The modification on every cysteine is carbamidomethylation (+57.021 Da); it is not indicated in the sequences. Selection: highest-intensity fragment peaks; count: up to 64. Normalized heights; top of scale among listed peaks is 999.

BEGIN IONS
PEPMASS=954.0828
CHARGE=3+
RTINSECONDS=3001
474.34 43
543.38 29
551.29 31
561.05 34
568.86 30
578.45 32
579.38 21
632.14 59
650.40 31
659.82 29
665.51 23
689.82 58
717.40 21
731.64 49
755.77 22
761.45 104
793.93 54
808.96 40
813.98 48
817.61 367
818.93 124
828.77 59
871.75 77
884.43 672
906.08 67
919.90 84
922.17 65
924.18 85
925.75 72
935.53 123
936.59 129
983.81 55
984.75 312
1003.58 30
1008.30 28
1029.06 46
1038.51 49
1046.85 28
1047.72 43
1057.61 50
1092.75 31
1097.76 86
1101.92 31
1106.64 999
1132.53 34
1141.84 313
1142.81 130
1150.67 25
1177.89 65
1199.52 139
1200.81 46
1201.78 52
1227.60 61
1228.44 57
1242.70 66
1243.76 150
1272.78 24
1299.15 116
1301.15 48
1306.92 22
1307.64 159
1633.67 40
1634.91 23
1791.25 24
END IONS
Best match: SCESDAPFPVHPGTPECCTKEGLER
Probability correct: 99%
Mods: only the fixed ones
Elemental formula: C118H182N34O43S3
Precursor mass error: +0.1 ppm
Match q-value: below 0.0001
Measured neutral mass: 2859.227 Da
Peaks accounted for: 474.34 is y4 | 689.82 is y11 2+ | 761.45 is y20 3+ | 817.61 is y14 2+ | 1057.61 is y18 2+ | 1141.84 is y20 2+ | 1199.52 is y21 2+ or a11 | 1227.60 is b11 | 1228.44 is b11 isotope | 1242.70 is y22 2+ | 1633.67 is y14

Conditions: The protein sample was treated with trypsin for digestion. Fragment m/z values are accurate only to about 0.5.